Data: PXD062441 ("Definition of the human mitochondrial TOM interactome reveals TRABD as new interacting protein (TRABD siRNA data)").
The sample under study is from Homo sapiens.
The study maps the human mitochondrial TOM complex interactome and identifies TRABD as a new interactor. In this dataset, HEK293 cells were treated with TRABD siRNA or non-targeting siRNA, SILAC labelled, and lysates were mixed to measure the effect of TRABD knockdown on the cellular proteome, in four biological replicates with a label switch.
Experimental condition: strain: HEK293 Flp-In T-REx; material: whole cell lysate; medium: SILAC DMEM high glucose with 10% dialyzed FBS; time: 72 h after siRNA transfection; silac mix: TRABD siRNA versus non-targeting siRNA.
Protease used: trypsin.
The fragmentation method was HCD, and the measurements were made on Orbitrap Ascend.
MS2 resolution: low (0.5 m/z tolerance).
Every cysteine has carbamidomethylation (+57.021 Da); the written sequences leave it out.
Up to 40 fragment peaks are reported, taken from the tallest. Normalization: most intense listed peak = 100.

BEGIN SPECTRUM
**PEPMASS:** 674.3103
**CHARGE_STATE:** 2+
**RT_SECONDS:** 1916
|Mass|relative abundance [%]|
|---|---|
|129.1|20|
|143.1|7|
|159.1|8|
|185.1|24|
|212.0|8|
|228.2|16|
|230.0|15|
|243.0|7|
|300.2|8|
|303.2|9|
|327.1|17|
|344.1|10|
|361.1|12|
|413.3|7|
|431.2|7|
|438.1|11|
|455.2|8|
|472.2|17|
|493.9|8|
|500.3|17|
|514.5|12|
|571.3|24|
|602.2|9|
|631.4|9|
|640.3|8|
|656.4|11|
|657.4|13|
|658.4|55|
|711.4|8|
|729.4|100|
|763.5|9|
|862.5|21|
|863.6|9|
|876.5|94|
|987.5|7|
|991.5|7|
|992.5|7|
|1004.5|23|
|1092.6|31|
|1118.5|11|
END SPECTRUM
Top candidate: DNNQFASASLDR(+10)
Chance of being right: 99%
Modified residues: a heavy SILAC label on R12
Elemental formula: C48[13C]6H84N14[15N]4O22
Calculated monoisotopic mass: 1346.6090 Da
Precursor error: -2.2 ppm
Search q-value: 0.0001
Precursor neutral mass: 1346.606 Da
Explained peaks: y1 185.1; b2-H2O 212.0; b2 230.0; y2 300.2; b3-NH3 327.1; b3 344.1; y3 413.3; b4-NH3 455.2; b4 472.2; y9-H2O 2+ 493.9; y4 500.3; y5 571.3; b5-NH3 602.2; y6-H2O 640.3; y6 658.4; y7-H2O 711.4; y7 729.4; y8 876.5; y9-NH3 987.5; y9 1004.5; y10 1118.5